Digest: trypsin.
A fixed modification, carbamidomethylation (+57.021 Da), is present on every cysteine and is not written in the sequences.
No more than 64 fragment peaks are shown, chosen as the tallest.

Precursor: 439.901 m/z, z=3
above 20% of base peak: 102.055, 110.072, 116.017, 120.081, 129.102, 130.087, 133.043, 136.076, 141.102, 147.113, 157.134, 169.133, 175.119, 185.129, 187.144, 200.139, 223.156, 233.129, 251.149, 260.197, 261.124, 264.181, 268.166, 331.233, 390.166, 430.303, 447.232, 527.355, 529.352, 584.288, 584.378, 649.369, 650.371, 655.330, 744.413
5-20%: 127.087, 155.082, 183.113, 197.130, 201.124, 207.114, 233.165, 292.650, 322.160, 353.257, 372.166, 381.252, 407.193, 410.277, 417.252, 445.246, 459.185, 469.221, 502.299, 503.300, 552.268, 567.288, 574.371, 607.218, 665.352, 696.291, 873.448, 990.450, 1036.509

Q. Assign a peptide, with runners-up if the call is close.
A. LAPYECGPVALK
Confidence: very strong
Other candidates: none found

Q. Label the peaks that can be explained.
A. 102.055 = imm. E | 129.102 = y1-H2O | 130.087 = y1-NH3 | 133.043 = imm. C(cam) | 136.076 = imm. Y | 147.113 = y1 | 157.134 = a2 | 185.129 = b2 | 260.197 = y2 | 264.181 = y5++ | 268.166 = internal PVA | 331.233 = y3 | 381.252 = internal PVAL | 390.166 = internal PYE | 417.252 = a4 | 430.303 = y4 | 445.246 = b4 | 527.355 = y5 | 567.288 = y10++ | 584.378 = y6 | 607.218 = internal PYECG | 744.413 = y7 | 873.448 = y8 | 1036.509 = y9

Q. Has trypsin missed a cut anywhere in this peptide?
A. No missed cleavages.